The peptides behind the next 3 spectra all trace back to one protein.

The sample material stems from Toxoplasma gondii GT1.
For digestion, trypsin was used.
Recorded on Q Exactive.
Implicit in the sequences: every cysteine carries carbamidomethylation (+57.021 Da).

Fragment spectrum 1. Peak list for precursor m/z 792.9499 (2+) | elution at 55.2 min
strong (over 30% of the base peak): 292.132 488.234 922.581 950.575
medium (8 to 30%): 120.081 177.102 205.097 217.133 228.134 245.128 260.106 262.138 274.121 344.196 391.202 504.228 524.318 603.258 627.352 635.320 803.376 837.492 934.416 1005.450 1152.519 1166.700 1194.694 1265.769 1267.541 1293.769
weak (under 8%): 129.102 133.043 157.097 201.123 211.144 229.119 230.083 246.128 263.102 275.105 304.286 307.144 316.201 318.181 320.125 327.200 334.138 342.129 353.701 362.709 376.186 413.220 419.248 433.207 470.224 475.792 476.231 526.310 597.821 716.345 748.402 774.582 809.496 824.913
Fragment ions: 292.132 (y2 +CL), 391.202 (y3 +V), 635.320 (y5 +PF), 748.402 (y6 +L), 526.310 (b5), 627.352 (b6 +T), 362.709 (b7 2+ +P), 837.492 (b8 +L), 419.248 (b8 2+), 950.575 (b9 +L), 475.792 (b9 2+), 524.318 (b10 2+ +P), 1194.694 (b11 +F), 1293.769 (b12 +V), 274.121 (y2-H2O), 353.701 (b7-H2O 2+), 809.496 (a8), 922.581 (a9), 1166.700 (a11), 1265.769 (a12), 344.196 (internal PFV), 504.228 (internal PFVC), 120.081 (immonium F), 133.043 (immonium C(cam))
Assignment: RGVNVTPLLPFVCL
Confidence in the match: firm, 99%
Alternative assignments: nothing close
Likely also present: GFLDFAMSIDPEDK (2+, m/z 792.86): 205.097 (b2), 262.138 (y2), 318.181 (b3), 433.207 (b4), 488.234 (y4), 603.258 (y5), 716.345 (y6), 803.376 (y7), 934.416 (y8), 1005.450 (y9), 1152.519 (y10), 1267.541 (y11)

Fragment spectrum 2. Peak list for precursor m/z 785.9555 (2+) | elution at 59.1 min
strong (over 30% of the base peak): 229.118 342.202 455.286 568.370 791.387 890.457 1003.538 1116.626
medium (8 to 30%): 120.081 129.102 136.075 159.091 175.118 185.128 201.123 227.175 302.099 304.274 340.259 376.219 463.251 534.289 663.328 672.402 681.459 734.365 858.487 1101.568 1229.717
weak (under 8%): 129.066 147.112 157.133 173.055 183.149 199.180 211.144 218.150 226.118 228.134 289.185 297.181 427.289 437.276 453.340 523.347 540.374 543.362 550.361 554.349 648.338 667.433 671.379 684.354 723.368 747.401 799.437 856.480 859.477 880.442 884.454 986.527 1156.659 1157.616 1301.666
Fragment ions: 147.112 (y1 +K), 218.150 (y2 +A), 289.185 (y3 +A), 376.219 (y4 +S), 463.251 (y5 +S), 534.289 (y6 +A), 663.328 (y7 +E), 734.365 (y8 +A), 791.387 (y9 +G), 890.457 (y10 +V), 1003.538 (y11 +L), 1116.626 (y12 +L), 1229.717 (y13 +L), 229.118 (b2 +DL), 342.202 (b3 +L), 455.286 (b4 +L), 568.370 (b5 +L), 681.459 (b6 +L), 129.102 (y1-H2O), 986.527 (y11-NH3), 437.276 (b4-H2O), 550.361 (b5-H2O), 201.123 (a2), 427.289 (a4), 540.374 (a5), 129.066 (internal GA), 199.180 (internal LL-CO), 227.175 (internal LL), 228.134 (internal VGA), 340.259 (internal LLL), 453.340 (internal LLLL)
Assignment: DLLLLLVGAEASSAAK
Confidence in the match: firm, 99%
Alternative assignments: nothing close
Likely also present: LAVEGDVLNAATVDQWEAALLR (3+, m/z 785.42): 175.118 (y1), 185.128 (b2), 543.362 (y5), 672.402 (y6), 684.354 (b7), 858.487 (y7), 1101.568 (y9)

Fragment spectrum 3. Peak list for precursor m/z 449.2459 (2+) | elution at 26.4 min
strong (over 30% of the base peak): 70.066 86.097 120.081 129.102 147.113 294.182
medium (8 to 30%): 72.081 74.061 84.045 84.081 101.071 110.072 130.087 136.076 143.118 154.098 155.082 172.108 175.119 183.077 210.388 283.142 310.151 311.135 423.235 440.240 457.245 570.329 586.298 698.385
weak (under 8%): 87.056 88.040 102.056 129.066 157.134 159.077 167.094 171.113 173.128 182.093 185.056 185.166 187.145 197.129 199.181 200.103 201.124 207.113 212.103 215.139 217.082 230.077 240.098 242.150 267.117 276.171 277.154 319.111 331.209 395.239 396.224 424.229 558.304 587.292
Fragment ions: 147.113 (y1 +K), 294.182 (y2 +F), 457.245 (y3 +Y), 570.329 (y4 +I), 698.385 (y6 +GA), 200.103 (b2 +QA), 129.102 (y1-H2O), 130.087 (y1-NH3), 276.171 (y2-H2O), 277.154 (y2-NH3), 182.093 (b2-H2O), 183.077 (b2-NH3), 240.098 (b3-NH3), 310.151 (b4-H2O), 311.135 (b4-NH3), 423.235 (b5-H2O), 586.298 (b6-H2O), 101.071 (a1), 172.108 (a2), 440.240 (parent-H2O 2+), 129.066 (internal AG), 242.150 (internal GAI), 84.045 (immonium Q-NH3), 84.081 (immonium K-NH3), 86.097 (immonium L/I), 120.081 (immonium F), 136.076 (immonium Y)
Assignment: QAGAIYFK
Confidence in the match: firm, 99%
Alternative assignments: nothing close

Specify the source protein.
Importin-beta N-terminal domain-containing protein (TGGT1_253730, S7VVD4).

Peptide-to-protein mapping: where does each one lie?
DLLLLLVGAEASSAAK (57-72), QAGAIYFK (73-80), RGVNVTPLLPFVCL (1036-1049).

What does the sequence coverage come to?
4% of the sequence (38 out of 1049 residues).